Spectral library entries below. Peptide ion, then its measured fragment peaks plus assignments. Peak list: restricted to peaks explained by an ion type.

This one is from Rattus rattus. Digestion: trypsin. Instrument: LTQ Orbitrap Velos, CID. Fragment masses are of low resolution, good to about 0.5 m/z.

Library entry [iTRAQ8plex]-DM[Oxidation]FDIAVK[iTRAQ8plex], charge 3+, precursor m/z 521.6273
[
pico m/z 1014.58, int. 10 <b(6) 13C>
pico m/z 1013.57, int. 26 <b(6)>
pico m/z 943.56, int. 7 <b(5) 13C>
pico m/z 942.57, int. 19 <b(5)>
pico m/z 830.47, int. 11 <b(4) 13C>
pico m/z 829.51, int. 33 <b(4)>
pico m/z 714.40, int. 3 <b(3)>
pico m/z 622.50, int. 5 <y(3) 13C>
pico m/z 621.49, int. 30 <y(3)>
pico m/z 568.39, int. 1 <b(2) 13C>
pico m/z 567.31, int. 5 <b(2)>
pico m/z 556.94, int. 39 <b(7) 2+>
pico m/z 551.43, int. 9 <y(2) 13C>
pico m/z 550.44, int. 58 <y(2)>
pico m/z 471.90, int. 71 <b(5) 2+>
pico m/z 462.70, int. 2 <b(5)-H2O 2+>
pico m/z 452.43, int. 12 <y(1) 13C>
pico m/z 451.44, int. 100 <y(1)>
pico m/z 415.40, int. 14 <b(4) 2+>
pico m/z 368.02, int. 3 <y(4) 2+>
pico m/z 311.44, int. 4 <y(3) 2+>
pico m/z 275.86, int. 9 <y(2) 2+>
]
Estimated confidence: almost certain, 99%

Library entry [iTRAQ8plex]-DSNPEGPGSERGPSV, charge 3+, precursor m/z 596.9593
[
pico m/z 943.17, int. 19 <y(10) 13C>
pico m/z 942.18, int. 30 <y(10)>
pico m/z 905.14, int. 16 <b(6) 13C>
pico m/z 904.13, int. 43 <b(6)>
pico m/z 885.20, int. 27 <y(9)>
pico m/z 848.17, int. 14 <b(5) 13C>
pico m/z 847.17, int. 37 <b(5)>
pico m/z 836.43, int. 23 <b(14) 2+>
pico m/z 827.38, int. 15 <b(14)-H2O 2+>
pico m/z 788.18, int. 7 <y(8)>
pico m/z 744.34, int. 48 <b(12) 2+>
pico m/z 731.24, int. 10 <y(7)>
pico m/z 715.89, int. 56 <b(11) 2+>
pico m/z 644.22, int. 18 <y(6)>
pico m/z 626.26, int. 6 <y(6)-H2O>
pico m/z 622.19, int. 24 <b(3) 13C>
pico m/z 621.22, int. 92 <b(3)>
pico m/z 471.97, int. 85 <y(10) 2+>
pico m/z 443.48, int. 100 <y(9) 2+>
]
Estimated confidence: almost certain, 99%

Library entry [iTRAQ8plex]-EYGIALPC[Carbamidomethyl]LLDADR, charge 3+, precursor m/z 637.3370
[
pico m/z 1073.64, int. 2 <y(9) 13C>
pico m/z 1072.62, int. 5 <y(9)>
pico m/z 960.52, int. 34 <y(8) 13C>
pico m/z 959.54, int. 93 <y(8)>
pico m/z 952.64, int. 20 <b(6) 13C>
pico m/z 951.64, int. 60 <b(6)>
pico m/z 942.53, int. 2 <y(8)-H2O 13C>
pico m/z 941.55, int. 7 <y(8)-H2O>
pico m/z 868.46, int. 4 <b(13) 2+>
pico m/z 862.50, int. 4 <y(7)>
pico m/z 839.53, int. 17 <b(5) 13C>
pico m/z 838.55, int. 66 <b(5)>
pico m/z 811.22, int. 6 <b(12) 2+>
pico m/z 768.60, int. 7 <b(4) 13C>
pico m/z 767.53, int. 23 <b(4)>
pico m/z 766.49, int. 2 <b(11)-H2O 2+>
pico m/z 749.48, int. 3 <b(4)-H2O>
pico m/z 718.14, int. 21 <b(10) 2+>
pico m/z 702.35, int. 5 <y(6)>
pico m/z 661.55, int. 14 <b(9) 2+>
pico m/z 655.40, int. 2 <b(3) 13C>
pico m/z 654.37, int. 14 <b(3)>
pico m/z 605.02, int. 4 <b(8) 2+>
pico m/z 590.24, int. 3 <y(5) 13C>
pico m/z 589.35, int. 15 <y(5)>
pico m/z 572.49, int. 2 <y(10) 2+>
pico m/z 536.90, int. 16 <y(9) 2+>
pico m/z 480.39, int. 100 <y(8) 2+>
pico m/z 476.27, int. 41 <y(4)>
pico m/z 471.33, int. 6 <y(8)-H2O 2+>
pico m/z 434.27, int. 2 <b(1)>
pico m/z 419.89, int. 35 <b(5) 2+>
pico m/z 384.39, int. 8 <b(4) 2+>
pico m/z 361.28, int. 5 <y(3)>
pico m/z 290.20, int. 3 <y(2)>
]
Estimated confidence: almost certain, 99%

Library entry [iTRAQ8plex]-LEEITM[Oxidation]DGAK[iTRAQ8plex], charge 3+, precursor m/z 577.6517
[
pico m/z 1037.57, int. 3 <b(6)>
pico m/z 891.57, int. 4 <b(5) 13C>
pico m/z 890.58, int. 13 <b(5)>
pico m/z 841.51, int. 6 <y(5)>
pico m/z 790.55, int. 13 <b(4) 13C>
pico m/z 789.53, int. 42 <b(4)>
pico m/z 771.53, int. 4 <b(4)-H2O>
pico m/z 695.63, int. 6 <y(4) 13C>
pico m/z 694.45, int. 22 <y(4)>
pico m/z 676.45, int. 22 <b(3)>
pico m/z 641.02, int. 32 <b(9) 2+>
pico m/z 605.48, int. 73 <b(8) 2+>
pico m/z 548.39, int. 4 <b(2) 13C>
pico m/z 547.35, int. 13 <b(2)>
pico m/z 528.41, int. 4 <y(7) 2+>
pico m/z 523.34, int. 4 <y(2) 13C>
pico m/z 522.36, int. 23 <y(2)>
pico m/z 510.36, int. 26 <b(6)-H2O 2+>
pico m/z 471.90, int. 19 <y(6) 2+>
pico m/z 462.91, int. 8 <y(6)-H2O 2+>
pico m/z 452.37, int. 12 <y(1) 13C>
pico m/z 451.39, int. 100 <y(1)>
pico m/z 445.95, int. 15 <b(5) 2+>
pico m/z 436.95, int. 8 <b(5)-H2O 2+>
pico m/z 421.23, int. 13 <y(5) 2+>
pico m/z 418.38, int. 12 <b(1)>
]
Estimated confidence: almost certain, 99%

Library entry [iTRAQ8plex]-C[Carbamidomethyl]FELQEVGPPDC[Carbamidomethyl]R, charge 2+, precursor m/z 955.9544
[
pico m/z 1577.76, int. 24 <b(11) 13C>
pico m/z 1576.75, int. 49 <b(11)>
pico m/z 1447.61, int. 26 <y(12) 13C>
pico m/z 1446.62, int. 34 <y(12)>
pico m/z 1300.54, int. 8 <y(11) 13C>
pico m/z 1299.62, int. 18 <y(11)>
pico m/z 1281.63, int. 7 <y(11)-H2O>
pico m/z 1268.63, int. 23 <b(8) 13C>
pico m/z 1267.61, int. 57 <b(8)>
pico m/z 1211.64, int. 34 <b(7) 13C>
pico m/z 1210.64, int. 76 <b(7)>
pico m/z 1182.72, int. 8 <a(7)>
pico m/z 1171.59, int. 22 <y(10) 13C>
pico m/z 1170.58, int. 39 <y(10)>
pico m/z 1112.62, int. 29 <b(6) 13C>
pico m/z 1111.58, int. 83 <b(6)>
pico m/z 1058.53, int. 7 <y(9) 13C>
pico m/z 1057.52, int. 22 <y(9)>
pico m/z 1041.62, int. 8 <y(9)-NH3 13C>
pico m/z 1040.48, int. 12 <y(9)-NH3>
pico m/z 1039.47, int. 10 <y(9)-H2O>
pico m/z 983.49, int. 12 <b(5) 13C>
pico m/z 982.57, int. 42 <b(5)>
pico m/z 930.48, int. 10 <y(8) 13C>
pico m/z 929.52, int. 30 <y(8)>
pico m/z 911.53, int. 13 <y(8)-H2O>
pico m/z 855.56, int. 7 <b(4) 13C>
pico m/z 854.52, int. 34 <b(4)>
pico m/z 826.51, int. 7 <a(4)>
pico m/z 801.45, int. 16 <y(7) 13C>
pico m/z 800.47, int. 60 <y(7)>
pico m/z 742.42, int. 9 <b(3) 13C>
pico m/z 741.45, int. 57 <b(3)>
pico m/z 713.36, int. 8 <a(3)>
pico m/z 702.37, int. 24 <y(6) 13C>
pico m/z 701.37, int. 100 <y(6)>
pico m/z 684.35, int. 10 <y(6)-NH3>
pico m/z 645.33, int. 10 <y(5) 13C>
pico m/z 644.32, int. 47 <y(5)>
pico m/z 627.35, int. 8 <y(5)-NH3>
pico m/z 612.36, int. 13 <b(2)>
pico m/z 584.37, int. 18 <a(2)>
pico m/z 465.27, int. 18 <b(1)>
pico m/z 335.21, int. 85 <y(2)>
]
Estimated confidence: almost certain, 99%